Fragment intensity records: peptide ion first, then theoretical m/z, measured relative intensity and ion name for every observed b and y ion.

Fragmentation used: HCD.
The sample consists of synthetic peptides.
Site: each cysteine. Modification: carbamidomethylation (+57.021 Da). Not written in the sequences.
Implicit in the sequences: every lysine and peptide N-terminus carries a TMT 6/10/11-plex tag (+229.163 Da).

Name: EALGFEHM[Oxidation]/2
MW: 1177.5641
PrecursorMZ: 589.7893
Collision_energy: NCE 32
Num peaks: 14
166.053 9 y1
303.112 16 y2
359.213 5 b1
430.250 7 b2
432.155 2 y3
507.266 33 b7^2
543.334 11 b3
600.355 25 b4
636.245 1 y5
747.424 35 b5
749.329 1 y6
820.366 1 y7
876.466 100 b6
1013.525 4 b7

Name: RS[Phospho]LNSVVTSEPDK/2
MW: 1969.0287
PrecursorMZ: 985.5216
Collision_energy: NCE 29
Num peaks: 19
376.276 100 y1
386.271 19 b1
491.303 2 y2
588.355 58 y3
717.398 6 y4
780.397 3 b4
797.887 2 b12^2
804.430 8 y5
905.478 17 y6
966.497 2 b6
1004.546 11 y7
1065.566 5 b7
1103.615 5 y8
1190.647 4 y9
1304.690 3 y10
1382.688 6 b10
1417.774 3 y11
1584.772 1 y12
1594.768 11 b12

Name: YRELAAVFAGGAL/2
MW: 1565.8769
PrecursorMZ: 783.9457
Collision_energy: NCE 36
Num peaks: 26
132.102 19 y1
203.139 19 y2
260.160 3 y3
317.182 4 y4
388.219 3 y5
393.234 2 b1
467.271 40 b6^2
516.806 84 b7^2
535.287 2 y6
549.335 3 b2
590.340 94 b8^2
625.858 57 b9^2
654.369 74 b10^2
678.377 3 b3
682.880 100 b11^2
718.398 23 b12^2
791.461 3 b4
862.498 6 b5
933.536 25 b6
1032.604 33 b7
1174.658 1 y12
1179.672 15 b8
1250.709 8 b9
1307.731 6 b10
1364.752 7 b11
1435.790 1 b12

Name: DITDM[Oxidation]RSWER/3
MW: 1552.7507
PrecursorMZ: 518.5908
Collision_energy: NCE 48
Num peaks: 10
175.119 100 y1
304.162 15 y2
345.197 100 b1
367.191 13 y5^2
440.708 1 y6^2
458.281 27 b2
490.241 19 y3
559.329 11 b3
577.273 36 y4
674.356 34 b4

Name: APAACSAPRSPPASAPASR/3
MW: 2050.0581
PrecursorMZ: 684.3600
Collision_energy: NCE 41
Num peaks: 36
175.119 78 y1
262.151 10 y2
301.207 100 b1
333.188 3 y3
378.704 7 y8^2
398.260 7 b2
427.230 12 y9^2
430.241 44 y4
469.297 64 b3
501.278 16 y5
540.334 51 b4
548.797 2 y11^2
556.298 14 b9^2
588.310 22 y6
597.323 8 y12^2
599.814 13 b10^2
632.841 6 y13^2
648.340 3 b11^2
659.347 19 y7
676.357 10 y14^2
696.866 2 b12^2
700.365 26 b5
732.385 7 b13^2
756.400 52 y8
775.901 13 b14^2
787.397 28 b6
791.891 3 y16^2
811.420 11 b15^2
827.410 4 y17^2
853.453 76 y9
858.434 23 b7
875.936 16 y18^2
895.464 2 b17^2
938.980 4 b18^2
940.485 35 y10
955.487 2 b8

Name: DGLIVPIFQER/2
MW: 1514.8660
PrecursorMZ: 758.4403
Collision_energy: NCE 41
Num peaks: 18
175.119 51 y1
304.162 7 y2
345.197 31 b1
402.219 35 b2
432.220 6 y3
515.303 89 b3
579.289 8 y4
628.387 100 b4
692.373 3 y5
727.455 80 b5
789.425 45 y6
824.508 5 b6
888.494 18 y7
937.592 10 b7
1001.578 15 y8
1084.660 2 b8
1114.662 4 y9
1171.683 45 y10

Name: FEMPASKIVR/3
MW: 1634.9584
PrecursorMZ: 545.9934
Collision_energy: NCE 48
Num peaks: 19
175.119 86 y1
274.187 9 y2
377.239 39 b1
387.271 6 y3
416.284 2 y5^2
500.329 19 y7^2
506.281 100 b2
565.849 5 y8^2
625.354 12 b7^2
630.371 2 y9^2
637.322 48 b3
734.374 3 b4
805.412 9 b5
831.561 3 y5
892.444 4 b6
902.598 3 y6
999.651 18 y7
1130.692 3 y8
1259.734 2 y9

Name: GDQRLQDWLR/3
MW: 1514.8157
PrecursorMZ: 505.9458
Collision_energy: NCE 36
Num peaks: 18
175.119 48 y1
287.192 4 b1
288.203 8 y2
343.693 5 b4^2
402.219 100 b2
464.264 4 b6^2
474.282 47 y3
493.780 2 y7^2
521.778 61 b7^2
530.277 5 b3
557.809 90 y8^2
589.309 11 y4
614.817 20 b8^2
615.323 13 y9^2
671.359 9 b9^2
717.368 11 y5
830.452 11 y6
1042.548 1 b7

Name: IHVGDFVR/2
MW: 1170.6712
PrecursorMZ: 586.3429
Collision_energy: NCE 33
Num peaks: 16
175.119 51 y1
343.254 55 b1
376.219 19 b5^2
415.219 16 y7^2
421.256 100 y3
449.753 30 b6^2
480.313 30 b2
499.287 10 b7^2
579.382 15 b3
593.304 23 y5
636.403 9 b4
692.373 23 y6
751.430 77 b5
829.432 75 y7
898.498 22 b6
997.567 20 b7